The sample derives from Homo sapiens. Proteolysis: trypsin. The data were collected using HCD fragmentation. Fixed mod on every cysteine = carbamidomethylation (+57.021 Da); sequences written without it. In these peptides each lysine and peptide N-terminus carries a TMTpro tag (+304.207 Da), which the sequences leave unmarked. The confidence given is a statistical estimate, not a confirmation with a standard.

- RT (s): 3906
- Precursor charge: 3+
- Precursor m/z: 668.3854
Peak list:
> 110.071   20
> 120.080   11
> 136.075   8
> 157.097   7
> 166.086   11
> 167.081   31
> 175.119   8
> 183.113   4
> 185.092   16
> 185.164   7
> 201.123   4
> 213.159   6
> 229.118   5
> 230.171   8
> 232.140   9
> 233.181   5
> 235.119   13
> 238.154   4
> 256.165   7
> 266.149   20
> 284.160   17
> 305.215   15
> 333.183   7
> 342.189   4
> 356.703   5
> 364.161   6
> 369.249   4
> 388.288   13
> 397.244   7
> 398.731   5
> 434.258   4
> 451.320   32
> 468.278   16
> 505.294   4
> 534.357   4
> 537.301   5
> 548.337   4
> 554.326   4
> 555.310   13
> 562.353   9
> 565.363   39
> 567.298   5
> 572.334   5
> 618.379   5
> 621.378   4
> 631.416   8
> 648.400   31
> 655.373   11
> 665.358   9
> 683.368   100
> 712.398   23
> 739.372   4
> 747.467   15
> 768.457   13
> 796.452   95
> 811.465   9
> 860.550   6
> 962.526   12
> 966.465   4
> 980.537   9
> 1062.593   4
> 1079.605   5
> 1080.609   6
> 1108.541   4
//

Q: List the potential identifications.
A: YSQIPSVLVM[Oxidation]NK
Confidence: high, 99%
Could also be: none

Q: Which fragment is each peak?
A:
* 683.368 = b3
* 796.452 = b4
* 565.363 = y2
* 451.320 = y1
* 648.400 = y3-CH4SO
* 167.081 = PS-H2O internal
* 712.398 = y3
* 266.149 = PSV-H2O internal
* 284.160 = PSV internal
* 185.092 = PS internal
* 468.278 = b1
* 305.215 = whole tag
* 747.467 = y4-CH4SO
* 555.310 = b2
* 768.457 = a4
* 962.526 = b6-H2O
* 655.373 = a3
* 665.358 = b3-H2O
* 980.537 = b6
* 811.465 = y4
* 136.075 = Imm-Y
* 157.097 = PS-CO internal
* 185.164 = VL-CO internal
* 397.244 = IPSV internal
* 860.550 = y5-CH4SO
* 1080.609 = b7 isotope
* 213.159 = VL internal
* 1079.605 = b7
* 356.703 = y3²⁺
* 537.301 = b2-H2O
* 548.337 = y2-NH3

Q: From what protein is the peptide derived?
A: GTPase Era, mitochondrial (ERAL1, O75616), residues 226 to 237.

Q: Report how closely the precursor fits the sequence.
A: m/z (calc) = 668.3879; error = -3.7 ppm.

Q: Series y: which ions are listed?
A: y1, y2, y3 and y4.

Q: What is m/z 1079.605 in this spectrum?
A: m/z 1079.605 is labelled b7, which refers to the first 7 residues (YSQIPSV), charge 1+.